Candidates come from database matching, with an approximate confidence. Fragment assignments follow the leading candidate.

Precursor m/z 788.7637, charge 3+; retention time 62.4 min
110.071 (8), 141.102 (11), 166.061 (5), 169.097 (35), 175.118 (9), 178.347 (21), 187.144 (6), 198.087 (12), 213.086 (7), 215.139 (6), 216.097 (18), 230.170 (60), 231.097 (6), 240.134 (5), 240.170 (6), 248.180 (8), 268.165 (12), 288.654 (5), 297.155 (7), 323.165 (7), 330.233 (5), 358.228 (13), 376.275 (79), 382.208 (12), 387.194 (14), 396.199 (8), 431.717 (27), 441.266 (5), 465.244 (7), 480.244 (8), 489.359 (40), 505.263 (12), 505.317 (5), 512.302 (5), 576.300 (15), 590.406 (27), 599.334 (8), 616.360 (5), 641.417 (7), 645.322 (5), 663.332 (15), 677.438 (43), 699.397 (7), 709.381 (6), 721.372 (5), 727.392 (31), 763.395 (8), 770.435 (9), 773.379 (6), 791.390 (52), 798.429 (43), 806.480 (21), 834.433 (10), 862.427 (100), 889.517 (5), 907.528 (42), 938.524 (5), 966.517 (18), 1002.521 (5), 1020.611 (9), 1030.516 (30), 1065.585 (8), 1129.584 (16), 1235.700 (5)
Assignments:
376.275,y(1) +K(tmt)
489.359,y(2) +L
590.406,y(3) +T
677.438,y(4) +S
806.480,y(5) +E
907.528,y(6) +T
1020.611,y(7) +L
1235.700,y(9) +NT
358.228,b(1) +(tmt)-Q
505.263,b(2) +M(ox)
576.300,b(3) +A
663.332,b(4) +S
791.390,b(5) +Q
862.427,b(6) +A
1030.516,b(8) +PA
1129.584,b(9) +V
889.517,y(6)-H2O
441.266,b(2)-CH4SO
512.302,b(3)-CH4SO
599.334,b(4)-CH4SO
645.322,b(4)-H2O
727.392,b(5)-CH4SO
773.379,b(5)-H2O
798.429,b(6)-CH4SO
966.517,b(8)-CH4SO
1065.585,b(9)-CH4SO
330.233,a(1)
763.395,a(5)
834.433,a(6)
1002.521,a(8)
141.102,int. AP-CO
169.097,int. AP
187.144,int. TL-CO
198.087,int. SQ-H2O
213.086,int. TE-H2O
215.139,int. TL
216.097,int. SQ
231.097,int. TE
240.134,int. APA
268.165,int. PAV
297.155,int. QAP
382.208,int. PAVN
230.170,intact tag
Interpretation: (tmt)-QM(ox)ASQAPAVNTLTESTLK(tmt) (almost certain)
PTMs: a TMT 6/10/11-plex tag on the N-terminus, oxidation on M2 and a TMT 6/10/11-plex tag on K18
Calculated mass: 2363.2772 Da
Mass error: -3.4 ppm
Bond coverage: 15 of 17
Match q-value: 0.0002
Protein's organism: Homo sapiens
Measured neutral mass: 2363.269 Da

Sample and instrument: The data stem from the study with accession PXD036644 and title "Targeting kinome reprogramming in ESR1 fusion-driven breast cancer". Organisms in this study: Homo sapiens and Mus musculus. Conditions of this sample: material: patient-derived xenograft tumor; clinical group: ER-positive breast cancer; fraction: 04. Protein cleavage by trypsin. Mass spectrometer LTQ Orbitrap, fragmentation HCD.